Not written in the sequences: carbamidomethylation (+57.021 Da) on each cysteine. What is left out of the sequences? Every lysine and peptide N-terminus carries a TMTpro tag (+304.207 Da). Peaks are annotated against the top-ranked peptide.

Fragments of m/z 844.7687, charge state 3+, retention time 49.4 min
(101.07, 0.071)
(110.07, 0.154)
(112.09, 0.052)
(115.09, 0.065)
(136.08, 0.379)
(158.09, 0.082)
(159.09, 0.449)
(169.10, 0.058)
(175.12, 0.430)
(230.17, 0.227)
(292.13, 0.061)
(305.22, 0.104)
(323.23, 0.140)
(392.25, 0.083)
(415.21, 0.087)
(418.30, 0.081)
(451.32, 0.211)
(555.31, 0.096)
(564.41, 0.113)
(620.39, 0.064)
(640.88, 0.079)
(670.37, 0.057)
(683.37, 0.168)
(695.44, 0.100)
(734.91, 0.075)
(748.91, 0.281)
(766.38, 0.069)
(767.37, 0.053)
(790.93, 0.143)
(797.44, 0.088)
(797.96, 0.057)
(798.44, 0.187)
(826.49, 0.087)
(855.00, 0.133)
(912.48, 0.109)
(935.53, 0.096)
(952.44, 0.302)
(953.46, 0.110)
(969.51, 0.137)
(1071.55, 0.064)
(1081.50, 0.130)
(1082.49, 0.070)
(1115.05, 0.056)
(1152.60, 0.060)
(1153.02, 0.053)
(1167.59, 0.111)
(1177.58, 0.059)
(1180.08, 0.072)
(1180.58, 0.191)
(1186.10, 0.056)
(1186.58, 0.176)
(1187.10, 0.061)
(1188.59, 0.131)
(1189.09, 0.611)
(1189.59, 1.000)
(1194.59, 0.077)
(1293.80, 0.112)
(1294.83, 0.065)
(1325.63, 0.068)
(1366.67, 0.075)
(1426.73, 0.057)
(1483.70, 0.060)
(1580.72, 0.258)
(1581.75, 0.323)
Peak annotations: 175.12 = y1 +R, 766.38 = y6, 952.44 = y7 +W, 1081.50 = y8 +E, 1194.59 = y9 +I, 1325.63 = y10 +M, 1483.70 = y12 +GT, 1580.72 = y13 +P, 392.25 = b1 +S, 555.31 = b2 +Y, 683.37 = b3 +Q, 790.93 = b11 2+, 912.48 = b13 2+ +WG, 969.51 = b14 2+ +N, 158.09 = y1-NH3, 415.21 = y3-NH3, 935.53 = b5-NH3, 101.07 = Imm-Q, 112.09 = Imm-R-NH3, 136.08 = Imm-Y, 159.09 = Imm-W, 305.22 = tag ion
Sequence: SYQLRPGTMIEWGNYWAR, 0.99
Elemental formula: C110[13C]7H171N29[15N]2O30S
Calculated mass: 2531.2704 Da
Explained intensity: 37%
Cleavages seen: 13 of 17
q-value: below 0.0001
Taxon: Mus musculus
Precursor neutral mass: 2531.284 Da

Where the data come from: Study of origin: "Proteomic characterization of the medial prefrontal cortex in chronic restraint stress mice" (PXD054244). The biological material was derived from Mus musculus. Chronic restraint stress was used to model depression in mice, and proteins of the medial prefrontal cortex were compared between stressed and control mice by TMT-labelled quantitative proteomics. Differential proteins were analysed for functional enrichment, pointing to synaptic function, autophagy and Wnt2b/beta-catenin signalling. Conditions of this sample: material: medial prefrontal cortex. The proteins had been digested by trypsin. Source instrument: Orbitrap Fusion Lumos.